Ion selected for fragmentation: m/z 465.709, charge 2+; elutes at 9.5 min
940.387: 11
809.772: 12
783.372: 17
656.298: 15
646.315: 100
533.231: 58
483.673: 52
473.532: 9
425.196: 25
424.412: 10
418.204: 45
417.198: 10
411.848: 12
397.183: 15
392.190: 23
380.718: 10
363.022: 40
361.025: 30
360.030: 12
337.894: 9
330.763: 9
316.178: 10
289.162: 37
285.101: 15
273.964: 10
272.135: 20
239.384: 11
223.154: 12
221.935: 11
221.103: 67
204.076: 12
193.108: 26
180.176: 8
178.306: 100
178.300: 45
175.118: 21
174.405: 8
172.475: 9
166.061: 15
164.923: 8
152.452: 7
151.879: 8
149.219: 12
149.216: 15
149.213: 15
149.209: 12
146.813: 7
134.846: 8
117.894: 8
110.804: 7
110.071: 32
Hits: {"M[+15.9949]HIDENR": "99%"}
Mods: oxidation on M1
Order not fixed by the main ion series: none
Fragment ions: y1 +R = 175.118; y2 +N = 289.162; y3 +E = 418.204; y4 +D = 533.231; y5 +I = 646.315; y6 +H = 783.372; y6++ = 392.190; b2 +M[+15.9949]H = 285.101; y2-NH3 = 272.135; b2-CH4SO = 221.103; H immonium = 110.071

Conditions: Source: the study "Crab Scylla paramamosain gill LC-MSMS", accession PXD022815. This one is from Scylla paramamosain. Protease for the digest: trypsin. Spectra were acquired by HCD fragmentation; the instrument was Orbitrap Fusion Lumos.